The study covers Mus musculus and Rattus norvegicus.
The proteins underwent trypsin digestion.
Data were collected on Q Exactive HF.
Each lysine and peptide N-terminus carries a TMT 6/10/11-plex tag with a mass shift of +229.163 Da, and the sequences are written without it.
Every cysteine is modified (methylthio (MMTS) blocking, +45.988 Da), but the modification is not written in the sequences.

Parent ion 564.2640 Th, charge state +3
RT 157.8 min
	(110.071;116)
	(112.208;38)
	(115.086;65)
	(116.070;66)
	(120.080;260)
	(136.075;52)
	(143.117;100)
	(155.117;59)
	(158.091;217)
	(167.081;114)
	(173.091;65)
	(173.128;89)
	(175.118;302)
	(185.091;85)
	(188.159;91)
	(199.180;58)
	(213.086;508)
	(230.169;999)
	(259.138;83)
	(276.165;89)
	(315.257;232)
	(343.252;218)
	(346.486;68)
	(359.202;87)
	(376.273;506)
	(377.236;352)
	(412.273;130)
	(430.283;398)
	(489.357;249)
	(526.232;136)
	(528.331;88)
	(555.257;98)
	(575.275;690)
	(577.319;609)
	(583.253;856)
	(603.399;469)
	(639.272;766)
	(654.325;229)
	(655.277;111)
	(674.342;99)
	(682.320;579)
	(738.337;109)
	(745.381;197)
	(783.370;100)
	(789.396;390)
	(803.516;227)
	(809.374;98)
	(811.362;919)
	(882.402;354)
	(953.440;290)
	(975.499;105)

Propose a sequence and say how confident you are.
FCGVEAAVSEM(ox)TR (99%)

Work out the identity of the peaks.
175.118 is y1 | 276.165 is y2 | 639.272 is y5 | 738.337 is y6 | 809.374 is y7 | 377.236 is b1 | 526.232 is b2 | 583.253 is b3 | 682.320 is b4 | 811.362 is b5 | 882.402 is b6 | 953.440 is b7 | 158.091 is y1-NH3 | 259.138 is y2-NH3 | 359.202 is y3-CH4SO | 575.275 is y5-CH4SO | 674.342 is y6-CH4SO | 745.381 is y7-CH4SO | 555.257 is a3 | 654.325 is a4 | 783.370 is a5 | 120.080 is immonium F | 230.169 is whole tag

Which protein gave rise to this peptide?
Phosphoserine phosphatase (Psph, Q99LS3, Mus musculus), residues 37 to 49; number of other genes with the same peptide: 1.

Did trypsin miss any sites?
None present.

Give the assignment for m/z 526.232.
It is b2 at m/z 526.232: the first 2 residues (FC), charge 1+.